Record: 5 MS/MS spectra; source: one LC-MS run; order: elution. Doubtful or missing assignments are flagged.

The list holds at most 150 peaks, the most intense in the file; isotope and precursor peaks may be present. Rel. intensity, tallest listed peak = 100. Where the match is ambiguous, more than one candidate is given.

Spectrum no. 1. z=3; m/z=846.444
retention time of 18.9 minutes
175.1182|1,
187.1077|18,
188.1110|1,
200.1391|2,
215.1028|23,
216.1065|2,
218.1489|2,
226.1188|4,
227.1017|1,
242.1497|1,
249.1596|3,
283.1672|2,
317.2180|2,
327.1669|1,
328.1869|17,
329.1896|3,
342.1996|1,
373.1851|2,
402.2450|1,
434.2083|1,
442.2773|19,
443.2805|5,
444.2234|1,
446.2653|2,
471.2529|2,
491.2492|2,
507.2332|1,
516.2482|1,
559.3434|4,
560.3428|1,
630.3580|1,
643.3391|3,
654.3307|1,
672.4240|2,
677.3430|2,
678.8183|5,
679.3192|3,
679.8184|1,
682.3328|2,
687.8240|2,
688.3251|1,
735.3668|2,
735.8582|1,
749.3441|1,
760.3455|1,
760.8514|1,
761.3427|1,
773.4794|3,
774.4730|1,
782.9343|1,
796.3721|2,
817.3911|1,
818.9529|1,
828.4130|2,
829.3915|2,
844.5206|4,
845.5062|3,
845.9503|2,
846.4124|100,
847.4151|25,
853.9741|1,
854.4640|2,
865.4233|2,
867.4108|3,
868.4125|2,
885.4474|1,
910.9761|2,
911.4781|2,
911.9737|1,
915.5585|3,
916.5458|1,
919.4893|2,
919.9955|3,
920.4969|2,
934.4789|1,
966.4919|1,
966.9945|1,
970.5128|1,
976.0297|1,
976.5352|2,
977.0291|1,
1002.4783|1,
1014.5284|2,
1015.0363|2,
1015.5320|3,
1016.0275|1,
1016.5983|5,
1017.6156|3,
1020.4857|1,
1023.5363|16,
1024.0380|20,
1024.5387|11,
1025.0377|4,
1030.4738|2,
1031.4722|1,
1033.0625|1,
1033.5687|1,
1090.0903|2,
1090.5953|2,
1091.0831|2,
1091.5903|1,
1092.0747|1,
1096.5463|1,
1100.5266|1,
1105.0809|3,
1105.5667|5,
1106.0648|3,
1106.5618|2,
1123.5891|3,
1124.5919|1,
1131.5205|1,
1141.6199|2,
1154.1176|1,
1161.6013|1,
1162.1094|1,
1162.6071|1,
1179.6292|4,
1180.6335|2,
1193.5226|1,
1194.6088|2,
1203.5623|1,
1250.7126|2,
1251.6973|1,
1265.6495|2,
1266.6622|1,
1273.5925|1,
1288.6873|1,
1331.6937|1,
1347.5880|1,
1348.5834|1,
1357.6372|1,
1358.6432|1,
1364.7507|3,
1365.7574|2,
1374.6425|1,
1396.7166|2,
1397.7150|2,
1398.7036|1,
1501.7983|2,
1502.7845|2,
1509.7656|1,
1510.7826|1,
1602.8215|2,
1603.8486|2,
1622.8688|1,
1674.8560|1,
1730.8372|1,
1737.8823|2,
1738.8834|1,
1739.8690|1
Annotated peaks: a2 at 187.1077 | a2 13C at 188.1110 | y2-H2O at 200.1391 | b2 at 215.1028 | b2 13C at 216.1065 | y2 at 218.1489 | int(PQ) at 226.1188 | y3 at 317.2180 | b3 at 328.1869 | b3 13C at 329.1896 | int(LEV) at 342.1996 | int(PQF) at 373.1851 | int(PQFA) at 444.2234 | y4 at 446.2653 | b4 at 491.2492 | y5 at 559.3434 | y5 13C at 560.3428 | y6 at 672.4240 | int(PQFATH) at 682.3328 | b13(2+) at 760.8514 | y7 at 773.4794 | y8 at 844.5206 | y17(2+) at 910.9761 | y17(2+) 13C at 911.4781 | y17(2+) 13C2 at 911.9737 | y9 at 915.5585 | b8 at 934.4789 | y18-NH3(2+) at 966.4919 | y18-NH3(2+) 13C at 966.9945 | y19-H2O(2+) at 1014.5284 | y19-H2O(2+) 13C at 1015.0363 | y19-H2O(2+) 13C2 at 1015.5320 | y19-H2O(2+) 13C3 at 1016.0275 | y10 at 1016.5983 | y19(2+) at 1023.5363 | y19(2+) 13C at 1024.0380 | y19(2+) 13C2 at 1024.5387 | y19(2+) 13C3 at 1025.0377 | y20-NH3(2+) at 1096.5463 | y20(2+) at 1105.0809 | y21(2+) at 1161.6013 | y21(2+) 13C at 1162.1094 | y21(2+) 13C2 at 1162.6071 | y12 at 1250.7126 | b12 at 1357.6372 | b12 13C at 1358.6432 | y13 at 1364.7507 | y13 13C at 1365.7574 | y14 at 1501.7983 | y15 at 1602.8215
Peptide matches:
1. DVLYPQFATHNAYTAATILEVAK selected as M+1 - 0.99
Neutral mass: 2536.310 Da (M+1 peak)

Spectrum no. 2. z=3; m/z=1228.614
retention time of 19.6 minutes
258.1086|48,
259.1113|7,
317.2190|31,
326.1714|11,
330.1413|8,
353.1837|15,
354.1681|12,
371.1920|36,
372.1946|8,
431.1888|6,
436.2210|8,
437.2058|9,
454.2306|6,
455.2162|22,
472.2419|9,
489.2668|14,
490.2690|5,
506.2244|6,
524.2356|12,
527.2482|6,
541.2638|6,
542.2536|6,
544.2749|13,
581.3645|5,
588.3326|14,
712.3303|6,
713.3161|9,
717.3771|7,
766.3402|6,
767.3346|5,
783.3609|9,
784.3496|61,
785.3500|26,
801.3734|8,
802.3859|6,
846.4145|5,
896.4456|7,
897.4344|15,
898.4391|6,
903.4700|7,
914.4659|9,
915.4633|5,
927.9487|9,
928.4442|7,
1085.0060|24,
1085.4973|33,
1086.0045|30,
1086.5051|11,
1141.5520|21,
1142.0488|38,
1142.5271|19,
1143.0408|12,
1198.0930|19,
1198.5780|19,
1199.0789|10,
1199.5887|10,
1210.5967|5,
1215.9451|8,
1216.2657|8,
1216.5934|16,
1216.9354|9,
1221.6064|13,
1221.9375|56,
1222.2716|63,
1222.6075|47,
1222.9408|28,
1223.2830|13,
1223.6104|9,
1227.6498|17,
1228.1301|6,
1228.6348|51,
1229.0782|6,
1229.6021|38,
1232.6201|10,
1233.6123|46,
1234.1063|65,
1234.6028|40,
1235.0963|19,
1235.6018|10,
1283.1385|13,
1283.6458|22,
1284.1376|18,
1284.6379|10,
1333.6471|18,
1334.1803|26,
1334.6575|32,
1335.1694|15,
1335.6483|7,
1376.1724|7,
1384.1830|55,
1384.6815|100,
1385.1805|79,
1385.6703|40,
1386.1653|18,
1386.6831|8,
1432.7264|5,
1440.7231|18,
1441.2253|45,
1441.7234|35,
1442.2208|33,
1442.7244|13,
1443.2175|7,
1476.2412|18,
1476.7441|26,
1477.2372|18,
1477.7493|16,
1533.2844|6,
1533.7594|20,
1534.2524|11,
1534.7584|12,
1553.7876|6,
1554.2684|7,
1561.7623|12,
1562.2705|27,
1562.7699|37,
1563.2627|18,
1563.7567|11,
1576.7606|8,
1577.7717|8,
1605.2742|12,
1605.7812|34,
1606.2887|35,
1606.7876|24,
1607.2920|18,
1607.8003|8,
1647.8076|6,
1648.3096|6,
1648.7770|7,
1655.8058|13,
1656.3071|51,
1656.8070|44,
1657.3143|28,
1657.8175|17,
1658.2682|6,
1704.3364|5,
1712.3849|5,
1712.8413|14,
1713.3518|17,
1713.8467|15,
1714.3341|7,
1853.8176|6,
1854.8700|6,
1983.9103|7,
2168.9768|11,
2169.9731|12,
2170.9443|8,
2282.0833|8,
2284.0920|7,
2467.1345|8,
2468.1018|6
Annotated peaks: b2 at 258.1086 | b2 13C at 259.1113 | b3-H2O at 353.1837 | b3-NH3 at 354.1681 | b3 at 371.1920 | b3 13C at 372.1946 | b5-H2O at 541.2638 | b5-NH3 at 542.2536 | b7-H2O at 712.3303 | b7-NH3 at 713.3161 | b8-H2O at 783.3609 | b8-NH3 at 784.3496 | b8-NH3 13C at 785.3500 | b8 at 801.3734 | b9-H2O at 896.4456 | b9-NH3 at 897.4344 | b9-NH3 13C at 898.4391 | b9 at 914.4659 | b9 13C at 915.4633 | y22(2+) at 1198.5780 | y22(2+) 13C at 1199.0789 | y22(2+) 13C2 at 1199.5887 | b23(2+) at 1210.5967 | p-H2O(3+) at 1221.9375 | p-H2O(3+) 13C at 1222.2716 | p-H2O(3+) 13C2 at 1222.6075 | p-H2O(3+) 13C3 at 1222.9408 | y25(2+) at 1334.1803 | y26-NH3(2+) at 1376.1724 | y27-NH3(2+) at 1432.7264 | y27(2+) at 1441.2253 | y27(2+) 13C at 1441.7234 | y27(2+) 13C2 at 1442.2208 | y27(2+) 13C3 at 1442.7244 | y29(2+) at 1533.7594 | y29(2+) 13C at 1534.2524 | y29(2+) 13C2 at 1534.7584 | y30-NH3(2+) at 1553.7876 | y30(2+) at 1562.2705 | y30(2+) 13C at 1562.7699 | y30(2+) 13C2 at 1563.2627 | y30(2+) 13C3 at 1563.7567 | y32-NH3(2+) at 1647.8076 | y32-NH3(2+) 13C at 1648.3096 | y32(2+) at 1656.3071 | y32(2+) 13C at 1656.8070 | y32(2+) 13C2 at 1657.3143 | y32(2+) 13C3 at 1657.8175 | y33-NH3(2+) at 1704.3364 | y33(2+) at 1712.8413 | y33(2+) 13C at 1713.3518 | y33(2+) 13C2 at 1713.8467 | y33(2+) 13C3 at 1714.3341
Peptide matches:
1. QEISTGNAITTVAVLGEEYVGMRPTM(ox)AVEVGDTVK selected as M+2 - 0.55
2. QEISTGNAITTVAVLGEEYVGM(ox)RPTMAVEVGDTVK selected as M+2 - 0.20
3. QEITSGNAITTVAVLGEEYVGMRPTM(ox)AVEVGDTVK selected as M+2 - 0.05
4. something unlisted - 0.20
Neutral mass: 3682.820 Da (M+2 peak)

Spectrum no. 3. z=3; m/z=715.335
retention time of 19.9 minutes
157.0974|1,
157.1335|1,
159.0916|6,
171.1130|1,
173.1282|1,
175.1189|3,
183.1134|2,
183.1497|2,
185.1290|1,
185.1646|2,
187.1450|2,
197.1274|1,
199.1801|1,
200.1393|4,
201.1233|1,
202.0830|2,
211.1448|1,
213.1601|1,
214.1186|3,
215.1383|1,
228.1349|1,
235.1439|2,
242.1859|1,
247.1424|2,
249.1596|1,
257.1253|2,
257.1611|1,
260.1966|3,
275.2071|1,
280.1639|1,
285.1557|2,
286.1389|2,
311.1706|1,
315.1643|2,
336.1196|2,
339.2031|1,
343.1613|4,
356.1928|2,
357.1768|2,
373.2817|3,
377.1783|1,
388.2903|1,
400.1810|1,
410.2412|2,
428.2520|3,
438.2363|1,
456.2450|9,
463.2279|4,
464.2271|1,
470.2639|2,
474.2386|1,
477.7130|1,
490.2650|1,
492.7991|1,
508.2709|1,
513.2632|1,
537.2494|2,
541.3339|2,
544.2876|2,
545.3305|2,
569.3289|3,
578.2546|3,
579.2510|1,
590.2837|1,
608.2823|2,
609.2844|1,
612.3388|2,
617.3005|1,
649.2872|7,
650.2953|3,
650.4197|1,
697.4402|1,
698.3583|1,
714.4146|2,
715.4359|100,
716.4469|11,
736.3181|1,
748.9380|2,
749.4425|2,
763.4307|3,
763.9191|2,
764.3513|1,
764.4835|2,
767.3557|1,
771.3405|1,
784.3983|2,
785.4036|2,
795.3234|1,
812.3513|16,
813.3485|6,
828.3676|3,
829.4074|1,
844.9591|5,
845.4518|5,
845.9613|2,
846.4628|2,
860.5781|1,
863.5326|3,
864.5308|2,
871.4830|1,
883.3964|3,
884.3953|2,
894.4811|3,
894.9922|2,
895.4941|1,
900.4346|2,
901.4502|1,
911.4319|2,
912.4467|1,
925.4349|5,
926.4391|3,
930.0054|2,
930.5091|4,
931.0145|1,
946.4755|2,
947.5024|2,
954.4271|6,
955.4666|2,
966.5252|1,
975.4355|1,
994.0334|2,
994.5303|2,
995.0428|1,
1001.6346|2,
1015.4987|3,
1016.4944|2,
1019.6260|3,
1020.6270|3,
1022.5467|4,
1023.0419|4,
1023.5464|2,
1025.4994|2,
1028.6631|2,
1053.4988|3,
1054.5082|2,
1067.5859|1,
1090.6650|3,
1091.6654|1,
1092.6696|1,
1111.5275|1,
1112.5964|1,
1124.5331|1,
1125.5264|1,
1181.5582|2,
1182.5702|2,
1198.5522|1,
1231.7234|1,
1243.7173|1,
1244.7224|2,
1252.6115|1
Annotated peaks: y1 at 175.1189 | a2 at 185.1646 | b2 at 213.1601 | b5 at 513.2632 | y4 at 537.2494 | y5-CH4SO at 544.2876 | y5 at 608.2823 | y5 13C at 609.2844 | b6 at 612.3388 | y6 at 771.3405 | y7 at 828.3676 | y8-CH4SO at 911.4319 | y8 at 975.4355
Peptide matches:
1. IVDANVPLSEMFGYATNM(ox)R - 0.90
Neutral mass: 2142.983 Da

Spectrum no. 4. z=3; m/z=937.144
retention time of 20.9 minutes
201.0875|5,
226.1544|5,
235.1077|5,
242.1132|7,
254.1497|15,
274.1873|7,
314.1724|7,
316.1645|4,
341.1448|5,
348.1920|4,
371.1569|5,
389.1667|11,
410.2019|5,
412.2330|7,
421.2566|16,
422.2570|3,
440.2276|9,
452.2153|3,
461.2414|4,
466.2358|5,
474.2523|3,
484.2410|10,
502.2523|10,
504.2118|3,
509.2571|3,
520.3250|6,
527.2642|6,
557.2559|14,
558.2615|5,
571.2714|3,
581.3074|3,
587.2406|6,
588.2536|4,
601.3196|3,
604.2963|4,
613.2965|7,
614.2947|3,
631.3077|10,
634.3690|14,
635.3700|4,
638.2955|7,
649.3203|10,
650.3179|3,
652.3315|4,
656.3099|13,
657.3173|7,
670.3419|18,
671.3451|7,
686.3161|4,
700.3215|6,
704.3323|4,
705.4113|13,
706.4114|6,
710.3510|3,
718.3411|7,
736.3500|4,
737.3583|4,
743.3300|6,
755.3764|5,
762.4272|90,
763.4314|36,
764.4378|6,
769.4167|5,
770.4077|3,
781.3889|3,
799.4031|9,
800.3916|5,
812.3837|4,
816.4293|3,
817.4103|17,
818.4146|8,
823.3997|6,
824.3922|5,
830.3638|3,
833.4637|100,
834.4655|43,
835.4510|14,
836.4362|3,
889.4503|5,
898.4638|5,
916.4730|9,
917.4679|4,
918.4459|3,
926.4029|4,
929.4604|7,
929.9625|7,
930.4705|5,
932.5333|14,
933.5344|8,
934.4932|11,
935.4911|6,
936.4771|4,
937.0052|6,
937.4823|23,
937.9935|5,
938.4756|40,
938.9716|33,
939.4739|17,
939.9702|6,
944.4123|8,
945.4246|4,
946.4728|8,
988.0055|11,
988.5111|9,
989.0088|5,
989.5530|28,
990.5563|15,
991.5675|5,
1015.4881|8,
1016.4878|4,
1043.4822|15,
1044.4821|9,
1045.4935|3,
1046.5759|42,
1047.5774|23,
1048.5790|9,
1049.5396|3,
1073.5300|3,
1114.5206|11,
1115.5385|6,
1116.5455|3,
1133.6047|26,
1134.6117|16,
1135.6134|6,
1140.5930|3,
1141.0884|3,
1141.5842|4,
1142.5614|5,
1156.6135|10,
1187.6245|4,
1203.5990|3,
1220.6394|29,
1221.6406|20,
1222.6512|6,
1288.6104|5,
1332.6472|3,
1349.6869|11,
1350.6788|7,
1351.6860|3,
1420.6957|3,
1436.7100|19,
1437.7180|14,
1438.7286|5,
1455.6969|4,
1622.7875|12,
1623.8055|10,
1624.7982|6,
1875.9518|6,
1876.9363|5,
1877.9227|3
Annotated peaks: int(AE) at 201.0875 | b3-H2O at 242.1132 | int(VPG) at 254.1497 | y2 at 274.1873 | int(AEL) at 314.1724 | int(FTV) at 348.1920 | b4-H2O at 371.1569 | b4 at 389.1667 | y3 at 421.2566 | y3 13C at 422.2570 | int(PGVW) at 440.2276 | int(AELF) at 461.2414 | b5-H2O at 484.2410 | b5 at 502.2523 | y4 at 520.3250 | b6-H2O at 631.3077 | y5 at 634.3690 | y5 13C at 635.3700 | b6 at 649.3203 | b6 13C at 650.3179 | y6 at 705.4113 | y6 13C at 706.4114 | y7 at 762.4272 | y7 13C at 763.4314 | y7 13C2 at 764.4378 | y8 at 833.4637 | y8 13C at 834.4655 | y9 at 932.5333 | y9 13C at 933.5344 | y10 at 989.5530 | y10 13C at 990.5563 | y10 13C2 at 991.5675 | y11 at 1046.5759 | y11 13C at 1047.5774 | y11 13C2 at 1048.5790 | y12 at 1133.6047 | y12 13C at 1134.6117 | y12 13C2 at 1135.6134 | y13 at 1220.6394 | y13 13C at 1221.6406 | y13 13C2 at 1222.6512 | y14-NH3 at 1332.6472 | y14 at 1349.6869 | y14 13C at 1350.6788 | y14 13C2 at 1351.6860
Peptide matches:
1. STAELFTVVPGVWAESSGGVAGANVFVR selected as M+2 - 0.90
Neutral mass: 2808.410 Da (M+2 peak)

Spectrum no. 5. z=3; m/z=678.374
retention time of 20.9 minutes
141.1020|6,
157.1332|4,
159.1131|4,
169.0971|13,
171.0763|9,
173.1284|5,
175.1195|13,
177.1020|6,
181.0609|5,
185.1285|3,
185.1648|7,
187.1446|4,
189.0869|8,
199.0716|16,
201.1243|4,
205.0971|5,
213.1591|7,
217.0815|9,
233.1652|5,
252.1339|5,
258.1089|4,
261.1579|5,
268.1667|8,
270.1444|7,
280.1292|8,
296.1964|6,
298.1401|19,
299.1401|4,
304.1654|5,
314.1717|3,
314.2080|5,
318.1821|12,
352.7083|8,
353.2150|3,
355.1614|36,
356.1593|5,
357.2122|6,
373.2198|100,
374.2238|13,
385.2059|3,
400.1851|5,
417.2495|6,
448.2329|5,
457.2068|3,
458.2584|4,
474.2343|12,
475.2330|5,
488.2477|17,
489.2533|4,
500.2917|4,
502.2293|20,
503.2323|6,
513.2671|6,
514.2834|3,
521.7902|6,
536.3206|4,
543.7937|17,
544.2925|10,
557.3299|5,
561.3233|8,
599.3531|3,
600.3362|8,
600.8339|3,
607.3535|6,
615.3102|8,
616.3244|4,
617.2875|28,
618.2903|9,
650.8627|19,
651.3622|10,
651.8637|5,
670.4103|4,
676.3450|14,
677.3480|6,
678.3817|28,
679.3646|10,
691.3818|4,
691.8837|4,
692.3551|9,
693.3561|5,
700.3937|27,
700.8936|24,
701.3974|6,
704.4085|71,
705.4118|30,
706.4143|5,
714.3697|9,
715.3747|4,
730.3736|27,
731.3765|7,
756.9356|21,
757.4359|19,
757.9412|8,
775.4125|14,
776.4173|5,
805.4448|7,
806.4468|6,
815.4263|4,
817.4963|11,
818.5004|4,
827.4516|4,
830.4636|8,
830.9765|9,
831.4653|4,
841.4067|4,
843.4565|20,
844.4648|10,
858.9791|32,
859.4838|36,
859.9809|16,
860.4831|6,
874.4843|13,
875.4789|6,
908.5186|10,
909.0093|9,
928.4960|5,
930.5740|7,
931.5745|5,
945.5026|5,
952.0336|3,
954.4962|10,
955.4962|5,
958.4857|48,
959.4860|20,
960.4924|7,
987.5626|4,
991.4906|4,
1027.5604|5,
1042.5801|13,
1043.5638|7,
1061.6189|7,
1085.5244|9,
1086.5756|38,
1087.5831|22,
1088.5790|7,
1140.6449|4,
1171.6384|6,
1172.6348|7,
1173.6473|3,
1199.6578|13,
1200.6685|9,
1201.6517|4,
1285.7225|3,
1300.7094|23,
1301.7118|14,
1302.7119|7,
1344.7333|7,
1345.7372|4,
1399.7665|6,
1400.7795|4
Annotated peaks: int(VT-CO) at 173.1284 | y1 at 175.1195 | int(GF-CO) at 177.1020 | int(LV-CO) at 185.1648 | a2 at 189.0869 | b2-H2O at 199.0716 | int(VT) at 201.1243 | int(GF) at 205.0971 | int(LV) at 213.1591 | b2 at 217.0815 | int(FL-CO) at 233.1652 | int(FL) at 261.1579 | int(LVT-H2O) at 296.1964 | b3-H2O at 298.1401 | b3-H2O 13C at 299.1401 | int(VGF) at 304.1654 | int(LVT) at 314.2080 | int(GFL) at 318.1821 | b4-H2O at 355.1614 | int(IKD) at 357.2122 | y3 at 373.2198 | y3 13C at 374.2238 | int(VGFL) at 417.2495 | int(TIKD) at 458.2584 | y4 at 488.2477 | y4 13C at 489.2533 | b5-H2O at 502.2293 | b5-H2O 13C at 503.2323 | y9(2+) at 543.7937 | y9(2+) 13C at 544.2925 | y10(2+) at 600.3362 | y10(2+) 13C at 600.8339 | b6-H2O at 615.3102 | y5 at 617.2875 | y5 13C at 618.2903 | y11(2+) at 650.8627 | y11(2+) 13C at 651.3622 | y11(2+) 13C2 at 651.8637 | y12-H2O(2+) at 691.3818 | y12-NH3(2+) at 691.8837 | y12(2+) at 700.3937 | y12(2+) 13C at 700.8936 | y12(2+) 13C2 at 701.3974 | y6 at 730.3736 | y6 13C at 731.3765 | y13(2+) at 756.9356 | y13(2+) 13C at 757.4359 | y13(2+) 13C2 at 757.9412 | b8-H2O at 815.4263 | y14(2+) at 830.4636 | y7 at 843.4565 | y7 13C at 844.4648 | y15(2+) at 858.9791 | y15(2+) 13C at 859.4838 | y15(2+) 13C2 at 859.9809 | y15(2+) 13C3 at 860.4831 | y16(2+) at 908.5186 | y17(2+) at 952.0336 | y8 at 958.4857 | y8 13C at 959.4860 | y8 13C2 at 960.4924 | y9 at 1086.5756 | y9 13C at 1087.5831 | y9 13C2 at 1088.5790 | b11-H2O at 1171.6384 | b11-NH3 at 1172.6348 | b11-NH3 13C at 1173.6473 | y10 at 1199.6578 | y10 13C at 1200.6685 | y11 at 1300.7094 | y11 13C at 1301.7118 | y11 13C2 at 1302.7119 | y12 at 1399.7665 | y12 13C at 1400.7795
Peptide matches:
1. ESVGFLVTIKDLLEDPTR selected as M+1 - 0.99
Neutral mass: 2032.100 Da (M+1 peak)

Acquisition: Environmental isolates cultivated from high-altitude Andean lakes were identified by tandem mass spectrometry proteotyping and compared with 16S rRNA gene sequencing. This dataset holds the shotgun proteome of isolate SS13, a potential new genus related to Chromatiaceae/Alteromonadaceae, searched against a Rheinheimera pan-proteome and its own genome-derived database. Conditions of this sample: organism: unclassified Chromatiaceae bacterium; strain: isolate SS13; material: cells. Proteolysis was carried out with trypsin. The measurements were made on Q Exactive HF.